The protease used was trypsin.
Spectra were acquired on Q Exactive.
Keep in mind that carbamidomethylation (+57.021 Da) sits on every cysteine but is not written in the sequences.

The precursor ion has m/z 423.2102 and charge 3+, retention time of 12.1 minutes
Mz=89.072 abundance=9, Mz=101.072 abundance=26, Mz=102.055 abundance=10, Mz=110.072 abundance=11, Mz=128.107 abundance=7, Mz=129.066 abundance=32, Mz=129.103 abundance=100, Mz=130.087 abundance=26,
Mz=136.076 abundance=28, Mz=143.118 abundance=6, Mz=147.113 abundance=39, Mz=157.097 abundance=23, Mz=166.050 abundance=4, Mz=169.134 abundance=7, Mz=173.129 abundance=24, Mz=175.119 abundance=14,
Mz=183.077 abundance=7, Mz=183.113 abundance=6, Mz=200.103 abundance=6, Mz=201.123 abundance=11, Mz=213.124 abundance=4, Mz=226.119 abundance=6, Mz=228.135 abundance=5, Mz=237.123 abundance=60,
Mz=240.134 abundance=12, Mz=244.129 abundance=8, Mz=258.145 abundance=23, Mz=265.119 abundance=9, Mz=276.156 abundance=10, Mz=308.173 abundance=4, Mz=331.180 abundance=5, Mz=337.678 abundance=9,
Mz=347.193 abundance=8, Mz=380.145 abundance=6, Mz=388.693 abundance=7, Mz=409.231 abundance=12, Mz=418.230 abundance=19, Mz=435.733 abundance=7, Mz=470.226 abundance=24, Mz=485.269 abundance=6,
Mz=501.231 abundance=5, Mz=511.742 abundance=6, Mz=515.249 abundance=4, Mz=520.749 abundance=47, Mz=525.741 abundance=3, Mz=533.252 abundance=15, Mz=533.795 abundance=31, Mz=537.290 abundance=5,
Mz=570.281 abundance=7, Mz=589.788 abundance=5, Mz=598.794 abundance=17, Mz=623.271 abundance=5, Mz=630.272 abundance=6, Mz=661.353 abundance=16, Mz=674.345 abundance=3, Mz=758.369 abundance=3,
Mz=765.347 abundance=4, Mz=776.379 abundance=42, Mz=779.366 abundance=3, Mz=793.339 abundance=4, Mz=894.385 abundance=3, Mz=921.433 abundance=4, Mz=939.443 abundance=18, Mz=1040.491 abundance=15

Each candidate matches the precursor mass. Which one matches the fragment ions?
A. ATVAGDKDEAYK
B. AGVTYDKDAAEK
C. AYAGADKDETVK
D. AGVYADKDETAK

Pick B, AGVTYDKDAAEK. Per candidate, the matched b and y ions number 4 for A, 18 for B, 2 for C and 8 for D.

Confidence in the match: 99%
Peak annotations: 101.072: a2 | 102.055: imm(E) | 129.066: b2 | 129.103: y1-H2O | 130.087: y1-NH3 | 136.076: imm(Y) | 147.113: y1 | 157.097: int(GV) | 173.129: int(VT-CO) | 183.113: int(VT-H2O) | 201.123: int(VT) | 228.135: b3 | 237.123: int(TY-CO) | 244.129: int(DK) | 258.145: y2-H2O | 265.119: int(TY) | 276.156: y2 | 331.180: y6++ | 347.193: y3 | 380.145: int(TYD) | 388.693: y7++ | 418.230: y4 | 470.226: y8++ | 511.742: y9-H2O++ | 515.249: y5-H2O | 520.749: y9++ | 533.252: y5 | 570.281: y10++ | 589.788: y11-H2O++ | 598.794: y11++ | 661.353: y6 | 758.369: y7-H2O | 776.379: y7 | 921.433: b9 | 939.443: y8 | 1040.491: y9